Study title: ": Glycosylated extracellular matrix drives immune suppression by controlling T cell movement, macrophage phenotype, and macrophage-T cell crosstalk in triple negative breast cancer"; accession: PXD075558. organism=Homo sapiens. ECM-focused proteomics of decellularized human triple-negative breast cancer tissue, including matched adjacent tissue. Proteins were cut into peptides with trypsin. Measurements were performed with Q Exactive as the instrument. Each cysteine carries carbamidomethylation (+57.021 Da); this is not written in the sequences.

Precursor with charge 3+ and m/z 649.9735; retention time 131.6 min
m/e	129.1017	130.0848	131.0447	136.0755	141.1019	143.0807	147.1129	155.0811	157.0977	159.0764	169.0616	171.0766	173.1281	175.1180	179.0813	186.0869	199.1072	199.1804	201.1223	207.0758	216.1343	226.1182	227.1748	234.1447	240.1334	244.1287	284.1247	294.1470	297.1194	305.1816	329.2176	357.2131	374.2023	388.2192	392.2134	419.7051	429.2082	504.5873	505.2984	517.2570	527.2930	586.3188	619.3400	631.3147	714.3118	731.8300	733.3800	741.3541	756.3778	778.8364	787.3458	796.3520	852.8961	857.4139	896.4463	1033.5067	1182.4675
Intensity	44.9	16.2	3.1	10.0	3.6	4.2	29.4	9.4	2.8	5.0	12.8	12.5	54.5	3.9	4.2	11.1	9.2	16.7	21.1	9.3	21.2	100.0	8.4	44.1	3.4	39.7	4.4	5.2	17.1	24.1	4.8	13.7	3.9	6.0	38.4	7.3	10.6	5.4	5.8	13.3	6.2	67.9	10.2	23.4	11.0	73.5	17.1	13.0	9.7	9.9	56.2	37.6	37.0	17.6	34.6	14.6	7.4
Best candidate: [Carbamyl]-SLLEGQEDHYNNLSASK (90%)
Modifications: carbamylation on the N-terminus | Mass error: +0.9 ppm | Intensity explained: 74% | Bond coverage: 13 of 16 | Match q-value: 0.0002 | Taxon: Homo sapiens | Residues the ladder does not order: G5-D8
Ion assignments: 147.1129 = y1+, 234.1447 = y2+, 305.1816 = y3+, 392.2134 = y4+, 505.2984 = y5+, 619.3400 = y6+, 733.3800 = y7+, 896.4463 = y8+, 1033.5067 = y9+, 517.2570 = y9++, 731.8300 = y13++, 796.3520 = y14++, 852.8961 = y15++, 131.0447 = b1+, 244.1287 = b2+, 357.2131 = b3+, 129.1017 = y1-H2O+, 130.0848 = y1-NH3+, 374.2023 = y4-H2O+, 787.3458 = y14-H2O++, 226.1182 = b2-H2O+, 216.1343 = a2+, 329.2176 = a3+, 159.0764 = SA internal, 173.1281 = LS-CO internal, 186.0869 = GQ internal, 199.1804 = LL-CO internal, 201.1223 = LS internal, 227.1748 = LL internal, 429.2082 = NNLS internal, 136.0755 = Imm-Y